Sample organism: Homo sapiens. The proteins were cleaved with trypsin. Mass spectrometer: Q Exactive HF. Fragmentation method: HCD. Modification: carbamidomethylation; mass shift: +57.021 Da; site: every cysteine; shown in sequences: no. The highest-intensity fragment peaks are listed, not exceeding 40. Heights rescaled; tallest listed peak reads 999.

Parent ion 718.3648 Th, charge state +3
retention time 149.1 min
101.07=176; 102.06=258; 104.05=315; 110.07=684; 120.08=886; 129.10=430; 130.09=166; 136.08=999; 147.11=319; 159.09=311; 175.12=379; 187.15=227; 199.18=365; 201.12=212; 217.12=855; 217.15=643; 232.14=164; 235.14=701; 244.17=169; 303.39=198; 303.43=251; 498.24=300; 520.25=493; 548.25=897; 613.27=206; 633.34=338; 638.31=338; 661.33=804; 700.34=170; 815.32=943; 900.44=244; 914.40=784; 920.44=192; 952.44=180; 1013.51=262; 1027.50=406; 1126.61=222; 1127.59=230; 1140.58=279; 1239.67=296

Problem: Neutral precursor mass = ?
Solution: Neutral mass: 2152.073 Da; formula: (m/z − 1.00728) × 3.

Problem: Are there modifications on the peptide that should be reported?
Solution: None.

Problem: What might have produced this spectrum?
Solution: VYSWNHIILLVSDDHEGR
Assignment confidence: 0.99

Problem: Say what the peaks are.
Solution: 175.12 y1; 232.14 y2; 498.24 y4; 613.27 y5; 815.32 y7; 914.40 y8; 1027.50 y9; 1140.58 y10; 900.44 b7; 1013.51 b8; 1126.61 b9; 1239.67 b10; 235.14 a2; 102.06 immonium E; 110.07 immonium H; 136.08 immonium Y; 159.09 immonium W

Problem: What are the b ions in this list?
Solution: b7, b8, b9 and b10.

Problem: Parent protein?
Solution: Glutamate receptor ionotropic, NMDA 1 (GRIN1, Q05586), residues 157 to 174.

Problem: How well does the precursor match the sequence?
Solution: The theoretical m/z is 718.3640, which gives an error of +1.1 ppm.